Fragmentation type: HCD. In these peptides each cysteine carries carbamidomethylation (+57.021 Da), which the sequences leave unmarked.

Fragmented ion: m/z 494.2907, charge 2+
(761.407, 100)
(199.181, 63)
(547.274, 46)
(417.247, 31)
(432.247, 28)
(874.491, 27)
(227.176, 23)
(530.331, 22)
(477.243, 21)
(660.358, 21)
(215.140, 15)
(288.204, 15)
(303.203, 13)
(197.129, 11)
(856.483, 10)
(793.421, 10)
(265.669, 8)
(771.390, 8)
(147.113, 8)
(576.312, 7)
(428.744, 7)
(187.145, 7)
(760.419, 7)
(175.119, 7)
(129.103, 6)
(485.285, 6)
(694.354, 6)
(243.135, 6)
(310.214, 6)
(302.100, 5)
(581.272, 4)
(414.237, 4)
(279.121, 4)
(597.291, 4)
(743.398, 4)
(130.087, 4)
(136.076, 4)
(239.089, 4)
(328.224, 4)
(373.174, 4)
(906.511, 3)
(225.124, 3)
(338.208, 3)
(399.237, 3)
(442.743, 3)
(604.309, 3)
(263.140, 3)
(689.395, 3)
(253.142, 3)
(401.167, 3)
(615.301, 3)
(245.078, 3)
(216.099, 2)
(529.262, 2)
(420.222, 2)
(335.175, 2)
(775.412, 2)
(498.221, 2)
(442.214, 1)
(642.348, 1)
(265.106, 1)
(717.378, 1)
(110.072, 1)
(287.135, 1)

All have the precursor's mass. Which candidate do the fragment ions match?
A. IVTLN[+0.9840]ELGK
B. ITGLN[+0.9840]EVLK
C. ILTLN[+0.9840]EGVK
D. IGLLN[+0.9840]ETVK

Option C. In terms of matched b and y ions, the counts are 3 for A, 3 for B, 9 for C and 2 for D.

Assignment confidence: very strong, 99%
Peak annotations:
y1	147.113
y3	303.203
y4	432.247
y5	547.274
y6	660.358
y7	761.407
y8	874.491
b2	227.176
b3	328.224
y1-H2O	129.103
y1-NH3	130.087
y4-H2O	414.237
y5-H2O	529.262
y6-H2O	642.348
y7-H2O	743.398
y8-H2O	856.483
y8-H2O 2+	428.744
b3-H2O	310.214
a2	199.181
precursor-H2O 2+	485.285
int LT-CO	187.145
int LT-H2O	197.129
int LT	215.140
int N[+0.9840]E	245.078
int N[+0.9840]EG	302.100
int N[+0.9840]EGV	401.167